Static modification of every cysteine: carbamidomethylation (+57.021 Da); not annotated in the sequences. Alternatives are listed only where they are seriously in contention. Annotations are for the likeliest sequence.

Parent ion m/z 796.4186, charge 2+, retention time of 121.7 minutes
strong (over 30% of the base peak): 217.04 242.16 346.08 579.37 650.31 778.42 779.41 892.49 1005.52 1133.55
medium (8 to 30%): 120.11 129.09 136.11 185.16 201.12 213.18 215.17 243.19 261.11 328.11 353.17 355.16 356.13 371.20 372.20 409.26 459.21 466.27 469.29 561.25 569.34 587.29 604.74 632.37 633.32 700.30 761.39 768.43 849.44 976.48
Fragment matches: 409.26 y3 | 579.37 y5 | 650.31 y6 | 779.41 y7 | 892.49 y8 | 1005.52 y9 | 1133.55 y10 | 217.04 b2 | 346.08 b3 | 459.21 b4 | 587.29 b5 | 700.30 b6 | 561.25 y5-H2O | 632.37 y6-H2O | 761.39 y7-H2O | 328.11 b3-H2O | 569.34 b5-H2O | 120.11 immonium F
What it could be:
#1 SEELQILEAGLFSR (confidence 0.99)
Modified residues: none; Mass error: -1.7 ppm; Observed mass: 1590.823 Da; Termini: one end was not made by the enzyme; Order not fixed by the main ion series: S1-E2, G10-L11, F12-R14

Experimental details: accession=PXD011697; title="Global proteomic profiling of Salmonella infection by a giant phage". Sample from Salmonella phage SPN3US. Experimental condition: material: cells; medium: M9CA medium with glucose. The enzyme used for digestion was trypsin. Spectra were acquired on Orbitrap Fusion Lumos. Fragment m/z values are accurate only to about 0.5.